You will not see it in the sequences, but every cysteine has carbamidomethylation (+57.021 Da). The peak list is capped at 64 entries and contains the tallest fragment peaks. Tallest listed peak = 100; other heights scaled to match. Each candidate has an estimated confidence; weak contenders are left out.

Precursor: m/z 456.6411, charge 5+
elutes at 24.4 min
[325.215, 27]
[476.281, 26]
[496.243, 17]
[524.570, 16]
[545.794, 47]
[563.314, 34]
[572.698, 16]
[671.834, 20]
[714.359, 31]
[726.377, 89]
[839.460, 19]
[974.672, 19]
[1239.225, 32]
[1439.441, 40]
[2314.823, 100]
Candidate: SATHVFAASDRPTVIYSSNKK (highly likely, 90%)
Formula: C100H159N29O32; Theoretical neutral mass: 2278.1706 Da; Error: -0.6 ppm; Intensity explained: 37%; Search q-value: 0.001; Observed mass: 2278.169 Da; Order not shown by the fragments: S1-A7, A8-V14, S18-K21
Assigned peaks:
476.281: y4
563.314: y5
714.359: b7
726.377: y6
839.460: y7

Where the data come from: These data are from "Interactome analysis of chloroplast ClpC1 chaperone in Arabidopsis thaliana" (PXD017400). The sample comes from Arabidopsis thaliana. Experimental condition: material: rosette leaf, StrepTactin affinity eluate. Enzyme: trypsin. Spectra were acquired on Q Exactive.